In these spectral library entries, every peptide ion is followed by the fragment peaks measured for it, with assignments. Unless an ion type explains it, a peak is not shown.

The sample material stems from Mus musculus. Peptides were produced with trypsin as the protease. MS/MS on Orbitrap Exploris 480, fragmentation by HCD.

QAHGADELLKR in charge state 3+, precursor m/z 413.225
158.092	11	y(1)-NH3
175.119	56	y(1)
195.087	12	int(HG)
244.095	12	int(GAD)
265.193	26	y(4)++
303.214	53	y(2)
320.711	20	y(5)-H2O++
346.862	25	y(9)+++
377.161	13	b(4)-NH3
407.225	14	parent-H2O+++
407.553	41	parent-NH3+++
416.298	100	y(3)
447.212	12	b(5)-H2O
448.198	16	b(5)-NH3
451.257	19	y(8)++
519.791	33	y(9)++
529.384	45	y(4)
562.237	12	b(6)-H2O
563.222	36	b(6)-NH3
658.417	19	y(5)
691.274	20	b(7)-H2O
692.267	42	b(7)-NH3
901.511	32	y(8)
ID confidence: confident, 99%

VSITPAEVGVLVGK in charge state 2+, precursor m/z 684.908
147.113	42	y(1)
169.098	16	b(2)-H2O
187.108	24	b(2)
215.140	30	int(IT)
282.181	26	b(3)-H2O
284.163	14	int(SIT-H2O)
302.172	17	int(SIT)
401.237	19	b(4)
416.286	17	y(4)
484.794	54	y(10)++
535.320	15	y(11)++
572.379	26	y(6)
800.476	18	y(8)
871.534	26	y(9)
968.578	100	y(10)
1069.638	21	y(11)
ID confidence: confident, 99%